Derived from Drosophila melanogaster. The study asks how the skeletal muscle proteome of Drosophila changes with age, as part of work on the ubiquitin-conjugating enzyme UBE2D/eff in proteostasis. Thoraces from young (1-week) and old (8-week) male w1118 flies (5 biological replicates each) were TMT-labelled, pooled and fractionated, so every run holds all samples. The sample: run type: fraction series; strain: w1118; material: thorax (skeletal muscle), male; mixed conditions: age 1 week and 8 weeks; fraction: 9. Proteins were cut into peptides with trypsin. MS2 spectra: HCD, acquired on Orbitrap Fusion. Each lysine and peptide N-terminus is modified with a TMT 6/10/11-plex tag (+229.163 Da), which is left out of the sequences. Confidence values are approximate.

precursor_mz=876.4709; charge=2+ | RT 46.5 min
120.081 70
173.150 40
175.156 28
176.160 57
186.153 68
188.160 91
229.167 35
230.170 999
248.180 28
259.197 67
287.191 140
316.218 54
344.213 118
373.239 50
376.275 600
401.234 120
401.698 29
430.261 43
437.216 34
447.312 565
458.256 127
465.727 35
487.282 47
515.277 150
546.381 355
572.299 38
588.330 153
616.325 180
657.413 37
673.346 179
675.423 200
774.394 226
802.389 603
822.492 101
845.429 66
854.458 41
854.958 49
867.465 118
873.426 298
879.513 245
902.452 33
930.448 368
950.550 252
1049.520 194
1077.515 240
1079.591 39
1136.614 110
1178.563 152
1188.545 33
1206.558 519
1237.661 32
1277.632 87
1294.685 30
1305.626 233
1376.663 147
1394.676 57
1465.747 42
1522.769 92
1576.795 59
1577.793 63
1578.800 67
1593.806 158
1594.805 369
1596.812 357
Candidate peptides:
#1 GGGGGTGEAGFEVAK | 0.99
Mods: only the fixed ones; Theoretical neutral mass: 1750.9256 Da; Error: +1.0 ppm; Intensity explained: 82%; Cleavages seen: 14 of 14; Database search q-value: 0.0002; Protein match: Guanylate binding protein 128up (128up, P32234); Protein positions: 47-61; Stretches of unproven order: none
Peak assignments:
- F immonium, 120.081
- tag ion, 230.170
- a1+, 259.197
- b1+, 287.191
- a2+, 316.218
- b2+, 344.213
- a3+, 373.239
- y1+, 376.275
- b3+, 401.234
- a4+, 430.261
- y2+, 447.312
- b4+, 458.256
- a5+, 487.282
- b5+, 515.277
- y3+, 546.381
- a6+, 588.330
- b6+, 616.325
- y4-H2O+, 657.413
- b7+, 673.346
- y4+, 675.423
- a8+, 774.394
- b8+, 802.389
- y5+, 822.492
- a9+, 845.429
- prec-H2O++, 867.465
- b9+, 873.426
- y6+, 879.513
- a10+, 902.452
- b10+, 930.448
- y7+, 950.550
- a11+, 1049.520
- b11+, 1077.515
- y8+, 1079.591
- y9+, 1136.614
- a12+, 1178.563
- b12-H2O+, 1188.545
- b12+, 1206.558
- y10+, 1237.661
- a13+, 1277.632
- y11+, 1294.685
- b13+, 1305.626
- b14+, 1376.663
- y14+, 1465.747